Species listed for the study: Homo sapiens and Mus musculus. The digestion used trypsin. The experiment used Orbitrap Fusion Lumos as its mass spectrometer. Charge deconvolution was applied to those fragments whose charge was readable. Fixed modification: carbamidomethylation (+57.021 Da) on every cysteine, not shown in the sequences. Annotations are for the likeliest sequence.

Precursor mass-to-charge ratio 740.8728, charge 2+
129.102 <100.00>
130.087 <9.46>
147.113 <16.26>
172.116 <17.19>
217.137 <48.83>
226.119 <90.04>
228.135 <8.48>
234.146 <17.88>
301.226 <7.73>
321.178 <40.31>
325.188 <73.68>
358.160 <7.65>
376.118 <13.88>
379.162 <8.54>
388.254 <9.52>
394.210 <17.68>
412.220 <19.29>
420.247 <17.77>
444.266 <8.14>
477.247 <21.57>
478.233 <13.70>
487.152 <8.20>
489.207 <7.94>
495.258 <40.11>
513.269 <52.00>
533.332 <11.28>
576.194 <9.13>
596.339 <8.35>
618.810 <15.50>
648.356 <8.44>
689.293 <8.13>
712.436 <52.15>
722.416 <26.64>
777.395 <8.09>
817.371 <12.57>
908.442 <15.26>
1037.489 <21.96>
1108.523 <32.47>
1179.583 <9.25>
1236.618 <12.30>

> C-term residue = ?
Residue: lysine (K).

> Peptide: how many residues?
Residues: 13.

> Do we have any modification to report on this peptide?
The answer is no.

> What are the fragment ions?
129.10  y1-H2O
217.14  a2
321.18  y3
1108.52  y10
1037.49  y9
234.15  y2
420.25  y4
147.11  y1
618.81  y11++
908.44  y8
376.12  int. MED
1236.62  y11
533.33  y5
130.09  y1-NH3
648.36  y6
444.27  b4
777.40  y7
358.16  int. EDL

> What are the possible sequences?
MLKAEMEDLVSSK
Match probability: 99%

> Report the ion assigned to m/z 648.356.
What appears at m/z 648.356 is y6, namely the last 6 residues (DLVSSK), charge 1+.